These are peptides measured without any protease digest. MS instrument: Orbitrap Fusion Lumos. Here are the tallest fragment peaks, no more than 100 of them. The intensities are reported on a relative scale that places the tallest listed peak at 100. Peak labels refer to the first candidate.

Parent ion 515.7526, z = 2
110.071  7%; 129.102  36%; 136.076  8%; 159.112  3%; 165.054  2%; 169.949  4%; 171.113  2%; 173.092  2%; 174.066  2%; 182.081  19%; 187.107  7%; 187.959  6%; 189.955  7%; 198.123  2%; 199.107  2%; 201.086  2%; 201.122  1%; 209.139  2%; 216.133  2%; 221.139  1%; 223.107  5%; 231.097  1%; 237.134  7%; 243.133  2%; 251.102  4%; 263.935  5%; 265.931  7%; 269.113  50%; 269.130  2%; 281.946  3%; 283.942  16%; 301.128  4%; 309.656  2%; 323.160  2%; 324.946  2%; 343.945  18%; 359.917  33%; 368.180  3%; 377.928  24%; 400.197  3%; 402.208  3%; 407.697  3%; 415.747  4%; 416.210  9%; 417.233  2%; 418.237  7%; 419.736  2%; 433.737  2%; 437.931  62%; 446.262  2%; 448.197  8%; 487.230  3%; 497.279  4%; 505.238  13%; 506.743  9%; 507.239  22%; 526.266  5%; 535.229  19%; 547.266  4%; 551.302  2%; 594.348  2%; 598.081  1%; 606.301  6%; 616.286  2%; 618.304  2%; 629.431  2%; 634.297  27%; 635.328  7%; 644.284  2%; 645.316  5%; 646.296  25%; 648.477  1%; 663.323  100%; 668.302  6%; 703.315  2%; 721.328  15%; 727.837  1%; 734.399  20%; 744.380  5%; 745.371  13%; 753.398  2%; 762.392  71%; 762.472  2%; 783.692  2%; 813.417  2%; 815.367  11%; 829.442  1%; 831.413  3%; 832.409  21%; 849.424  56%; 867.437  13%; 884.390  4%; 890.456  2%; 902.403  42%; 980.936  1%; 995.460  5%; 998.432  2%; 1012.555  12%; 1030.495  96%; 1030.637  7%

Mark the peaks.
m/z 182.081: y1
m/z 269.113: y2
m/z 368.180: y3
m/z 505.238: y4
m/z 668.302: y5
m/z 815.367: y6
m/z 902.403: y7
m/z 216.133: b2
m/z 526.266: b4
m/z 663.323: b5
m/z 762.392: b6
m/z 849.424: b7
m/z 251.102: y2-H2O
m/z 487.230: y4-H2O
m/z 884.390: y7-H2O
m/z 198.123: b2-H2O
m/z 199.107: b2-NH3
m/z 645.316: b5-H2O
m/z 646.296: b5-NH3
m/z 323.160: b5-H2O^2
m/z 744.380: b6-H2O
m/z 745.371: b6-NH3
m/z 831.413: b7-H2O
m/z 416.210: b7-H2O^2
m/z 635.328: a5
m/z 734.399: a6
m/z 506.743: precursor-H2O^2
m/z 507.239: precursor-NH3^2
m/z 1030.495: precursor
m/z 159.112: internal VS-CO
m/z 187.107: internal VS
m/z 209.139: internal HV-CO
m/z 237.134: internal HV
m/z 301.128: internal YH
m/z 400.197: internal YHV
m/z 448.197: internal FYH
m/z 535.229: internal SFYH
m/z 547.266: internal FYHV
m/z 110.071: imm H
m/z 136.076: imm Y

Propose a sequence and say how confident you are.
- KSFYHVSY (prob. 99%)

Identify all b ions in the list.
b2, b4, b5, b6 and b7.

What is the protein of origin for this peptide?
Interleukin-1 alpha (IL1A, P01583), residues 33 to 40.

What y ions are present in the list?
y1, y2, y3, y4, y5, y6 and y7.